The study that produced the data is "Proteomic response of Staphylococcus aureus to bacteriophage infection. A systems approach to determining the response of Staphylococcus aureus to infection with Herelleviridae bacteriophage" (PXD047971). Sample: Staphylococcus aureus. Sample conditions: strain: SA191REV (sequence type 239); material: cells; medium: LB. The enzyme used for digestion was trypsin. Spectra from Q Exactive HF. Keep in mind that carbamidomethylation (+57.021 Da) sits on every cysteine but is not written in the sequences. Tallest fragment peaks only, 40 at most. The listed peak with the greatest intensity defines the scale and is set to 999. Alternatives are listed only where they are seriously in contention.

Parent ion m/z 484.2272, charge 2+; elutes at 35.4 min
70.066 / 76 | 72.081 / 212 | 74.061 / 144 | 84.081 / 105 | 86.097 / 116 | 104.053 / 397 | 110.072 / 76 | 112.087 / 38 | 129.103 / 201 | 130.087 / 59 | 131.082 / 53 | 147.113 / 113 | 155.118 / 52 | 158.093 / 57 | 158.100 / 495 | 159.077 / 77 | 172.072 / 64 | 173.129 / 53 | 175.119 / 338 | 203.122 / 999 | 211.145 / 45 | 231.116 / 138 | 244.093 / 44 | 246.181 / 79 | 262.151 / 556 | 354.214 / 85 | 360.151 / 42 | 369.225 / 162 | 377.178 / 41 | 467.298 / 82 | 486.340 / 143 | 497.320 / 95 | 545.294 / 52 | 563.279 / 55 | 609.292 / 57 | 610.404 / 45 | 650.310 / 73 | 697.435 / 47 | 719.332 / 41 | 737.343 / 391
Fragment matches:
175.119 y1 +R
262.151 y2 +S
377.178 y3 +D
563.279 y5 +SV
650.310 y6 +S
737.343 y7 +S
231.116 b2 +MV
158.093 y1-NH3
360.151 y3-NH3
719.332 y7-H2O
203.122 a2
72.081 V immonium
104.053 M immonium
112.087 R-NH3 immonium
Peptide: MVSSSVDSR (confidence 99%)
PTMs: none; Bonds covered: 6 of 8; Neutral mass: 966.440 Da; Specificity: one end was not made by the enzyme; Order not fixed by the main ion series: M1-V2, S5-V6